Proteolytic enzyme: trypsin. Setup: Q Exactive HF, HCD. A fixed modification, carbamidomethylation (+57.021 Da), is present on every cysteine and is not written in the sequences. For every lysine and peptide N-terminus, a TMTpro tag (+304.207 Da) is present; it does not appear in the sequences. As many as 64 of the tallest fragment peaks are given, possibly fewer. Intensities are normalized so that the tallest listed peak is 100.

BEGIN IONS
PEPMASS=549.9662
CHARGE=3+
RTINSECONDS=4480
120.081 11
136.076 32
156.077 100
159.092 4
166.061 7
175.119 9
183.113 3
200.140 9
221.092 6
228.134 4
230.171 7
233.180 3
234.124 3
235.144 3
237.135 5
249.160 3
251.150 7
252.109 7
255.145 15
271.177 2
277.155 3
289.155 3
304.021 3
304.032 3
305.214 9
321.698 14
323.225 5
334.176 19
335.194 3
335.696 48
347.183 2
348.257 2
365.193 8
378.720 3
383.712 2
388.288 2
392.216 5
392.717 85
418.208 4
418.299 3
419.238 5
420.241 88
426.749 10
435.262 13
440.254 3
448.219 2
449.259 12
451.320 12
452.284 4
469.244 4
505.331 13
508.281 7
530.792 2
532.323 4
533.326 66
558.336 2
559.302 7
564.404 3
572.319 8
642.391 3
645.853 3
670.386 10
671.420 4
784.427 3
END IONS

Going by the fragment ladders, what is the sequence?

The 3+ precursor ion, m/z 549.9662, has neutral mass 1646.877 Da.

y ladder from the C-terminus, baseline water + proton = 19.018:
y1 156.077: +137.059 = H
y2 255.145: +99.068 = V
y3 418.208: +163.063 = Y
Remainder from the last y ion to MH+: 1229.68 = unidentified residues

The b ions, taken from the N-terminus, build up from a proton (1.007):
b1 420.241: +419.234 = D with the terminal +304.21
b2 533.326: +113.085 = L/I
b3 670.386: +137.060 = H
b4 784.427: +114.041 = N

From b 784.427, y 418.208 and the neutral mass: 446.26 = unidentified residues

Reading, N- to C-terminus: DLHN(446.26 Da)YVH (unresolved stretches are given as masses). Each L may be isoleucine.

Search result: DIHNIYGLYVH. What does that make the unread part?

446.26 Da is IYGL, whose residues add up to 446.253.
The whole peptide comes to 1646.874 Da, against 1646.877 measured.

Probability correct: 99%
Peak labels:
- 156.08: y1
- 255.15: y2
- 418.21: y3
- 420.24: b1
- 533.33: b2
- 670.39: b3
- 335.70: b3++
- 784.43: b4
- 392.72: b4++
- 449.26: b5++
- 530.79: b6++
- 559.30: b7++
- 237.14: y2-H2O
- 383.71: b4-H2O++
- 440.25: b5-H2O++
- 505.33: a2
- 642.39: a3
- 200.14: internal-NI-CO
- 221.09: internal-YG
- 228.13: internal-NI
- 249.16: internal-IY-CO
- 251.15: internal-IH
- 252.11: internal-HN
- 277.16: internal-IY
- 334.18: internal-IYG
- 365.19: internal-IHN
- 448.22: internal-NIYG
- 136.08: imm(Y)
- 305.21: whole tag